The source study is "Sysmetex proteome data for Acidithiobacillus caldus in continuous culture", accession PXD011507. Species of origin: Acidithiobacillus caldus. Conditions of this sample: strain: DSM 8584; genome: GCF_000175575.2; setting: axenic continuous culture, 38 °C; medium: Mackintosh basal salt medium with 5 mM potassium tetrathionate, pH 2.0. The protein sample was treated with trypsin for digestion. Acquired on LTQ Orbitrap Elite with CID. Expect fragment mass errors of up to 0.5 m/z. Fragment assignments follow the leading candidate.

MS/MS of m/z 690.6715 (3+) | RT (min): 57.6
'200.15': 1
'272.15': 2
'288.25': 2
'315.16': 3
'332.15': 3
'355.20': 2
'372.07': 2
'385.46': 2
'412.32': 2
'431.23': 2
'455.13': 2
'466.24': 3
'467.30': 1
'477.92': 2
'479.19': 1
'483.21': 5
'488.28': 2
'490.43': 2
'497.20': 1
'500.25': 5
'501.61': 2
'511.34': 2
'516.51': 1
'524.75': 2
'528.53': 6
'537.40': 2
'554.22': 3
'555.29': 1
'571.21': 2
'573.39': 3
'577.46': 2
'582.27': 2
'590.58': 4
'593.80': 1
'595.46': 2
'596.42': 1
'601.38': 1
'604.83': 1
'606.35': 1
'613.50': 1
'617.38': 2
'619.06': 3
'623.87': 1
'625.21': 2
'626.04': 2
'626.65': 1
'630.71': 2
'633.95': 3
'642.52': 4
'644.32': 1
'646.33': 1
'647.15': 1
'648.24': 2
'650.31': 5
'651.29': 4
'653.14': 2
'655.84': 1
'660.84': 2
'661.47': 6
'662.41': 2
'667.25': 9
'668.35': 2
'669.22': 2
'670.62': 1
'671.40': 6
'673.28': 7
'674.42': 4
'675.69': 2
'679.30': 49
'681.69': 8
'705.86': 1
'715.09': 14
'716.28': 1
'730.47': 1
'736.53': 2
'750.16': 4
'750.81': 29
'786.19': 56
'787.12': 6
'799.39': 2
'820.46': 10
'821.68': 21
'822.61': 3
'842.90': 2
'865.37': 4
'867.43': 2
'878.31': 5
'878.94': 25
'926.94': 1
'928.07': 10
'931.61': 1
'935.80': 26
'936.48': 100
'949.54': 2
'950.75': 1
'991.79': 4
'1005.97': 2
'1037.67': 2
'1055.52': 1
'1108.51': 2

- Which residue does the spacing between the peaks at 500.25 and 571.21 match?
  The gap comes to 70.96. The residue that fits is alanine (A), residue mass 71.04.

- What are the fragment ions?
  y9++ 528.53, y11++ +LM 650.31, y12++ +E 715.09, y13++ +A 750.81, y14++ +A 786.19, y15++ +A 821.68, y17++ +DN 935.80, y18+++ +Q 667.25, b3 +AQD 315.16, b5 +NA 500.25, b6 +A 571.21, b5-NH3 483.21, b6-NH3 554.22, b7-NH3 625.21, b6-NH3 13C 555.29

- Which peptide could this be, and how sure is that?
  AQDNAAAELMTSHLEALER - 99%

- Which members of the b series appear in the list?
  b3, b5 and b6.

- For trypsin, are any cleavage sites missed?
  The peptide contains none.